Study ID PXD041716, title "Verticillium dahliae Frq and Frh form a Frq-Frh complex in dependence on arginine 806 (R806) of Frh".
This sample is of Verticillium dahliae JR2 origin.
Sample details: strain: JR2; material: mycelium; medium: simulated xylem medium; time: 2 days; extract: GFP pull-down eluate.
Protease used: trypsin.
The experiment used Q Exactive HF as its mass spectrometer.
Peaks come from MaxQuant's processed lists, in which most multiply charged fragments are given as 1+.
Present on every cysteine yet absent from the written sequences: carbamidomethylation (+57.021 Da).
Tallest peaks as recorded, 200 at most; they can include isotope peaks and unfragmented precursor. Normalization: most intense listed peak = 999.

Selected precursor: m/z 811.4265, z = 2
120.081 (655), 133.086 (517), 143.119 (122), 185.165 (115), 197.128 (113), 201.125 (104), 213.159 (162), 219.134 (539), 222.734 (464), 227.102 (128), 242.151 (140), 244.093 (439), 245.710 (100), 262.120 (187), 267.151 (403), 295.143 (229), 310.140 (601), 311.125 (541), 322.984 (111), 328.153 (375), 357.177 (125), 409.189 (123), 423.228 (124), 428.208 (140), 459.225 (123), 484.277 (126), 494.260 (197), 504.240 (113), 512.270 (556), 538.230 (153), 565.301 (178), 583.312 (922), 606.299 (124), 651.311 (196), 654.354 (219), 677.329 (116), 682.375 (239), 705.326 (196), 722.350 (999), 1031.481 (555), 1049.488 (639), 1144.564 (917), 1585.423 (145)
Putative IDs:
#1 FFNELAPETIAAVLS (99%)
Mods: none
Monoisotopic mass: 1620.8399 Da
Bond coverage: 7 of 14
Measured neutral mass: 1620.838 Da
Peptide ends: one end was not made by the enzyme
Residues whose order the peaks leave open: P7-T9, I10-V13, L14-S15
Peaks accounted for: 120.081 = immonium F; 185.165 = int(VL-CO); 201.125 = y2-H2O+; 213.159 = int(VL); 219.134 = y2+; 227.102 = int(PE); 242.151 = int(AAV); 244.093 = int(NE); 262.120 = int(FN); 267.151 = a2+; 295.143 = b2+; 310.140 = int(PET-H2O); 328.153 = int(PET); 357.177 = int(NEL); 409.189 = b3+; 512.270 = int(PETIA); 538.230 = b4+; 583.312 = int(PETIAA); 651.311 = b5+; 705.326 = b6-NH3+; 722.350 = b6+; 1031.481 = b9-H2O+; 1049.488 = b9+; 1144.564 = b10-H2O+